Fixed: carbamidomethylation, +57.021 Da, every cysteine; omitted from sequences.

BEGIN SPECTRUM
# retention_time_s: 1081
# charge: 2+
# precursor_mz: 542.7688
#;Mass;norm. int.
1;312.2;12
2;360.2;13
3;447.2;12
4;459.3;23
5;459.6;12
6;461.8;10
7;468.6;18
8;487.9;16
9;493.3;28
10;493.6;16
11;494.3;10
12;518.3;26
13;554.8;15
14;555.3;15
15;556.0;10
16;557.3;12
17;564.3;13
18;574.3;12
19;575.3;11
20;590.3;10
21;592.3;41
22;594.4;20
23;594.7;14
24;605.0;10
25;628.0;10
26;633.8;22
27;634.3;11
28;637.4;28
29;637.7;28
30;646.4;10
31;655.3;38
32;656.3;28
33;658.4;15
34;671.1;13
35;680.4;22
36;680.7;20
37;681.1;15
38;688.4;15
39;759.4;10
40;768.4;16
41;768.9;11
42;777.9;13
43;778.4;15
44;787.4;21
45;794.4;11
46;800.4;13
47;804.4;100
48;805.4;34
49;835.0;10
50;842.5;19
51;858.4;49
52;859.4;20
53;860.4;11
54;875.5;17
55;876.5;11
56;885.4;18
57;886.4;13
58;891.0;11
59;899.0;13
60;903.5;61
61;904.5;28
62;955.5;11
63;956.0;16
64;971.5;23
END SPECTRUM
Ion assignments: 493.3 is y4+, 574.3 is b5-H2O+, 592.3 is b5+, 656.3 is y5+, 787.4 is b7-NH3+, 804.4 is b7+, 805.4 is b7+ 13C, 885.4 is y7+, 903.5 is b8+, 904.5 is b8+ 13C
Best candidate: AKTQYPDVY
Conf.: 99%
Could also be: none close
PTMs: none | Chemical formula: C50H73N11O16 | Calculated mass: 1083.5237 Da | Backbone bonds with an ion: 5 of 8 | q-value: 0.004 | From protein: Cone-rod homeobox protein (CRX, O43186) | Organism: Homo sapiens | Observed mass: 1083.523 Da

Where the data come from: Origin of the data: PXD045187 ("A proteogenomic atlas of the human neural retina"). Organism(s): Homo sapiens. Digestion enzyme: chymotrypsin. Analysis was carried out on timsTOF Pro 2. Fragment masses are of low resolution, good to about 0.5 m/z.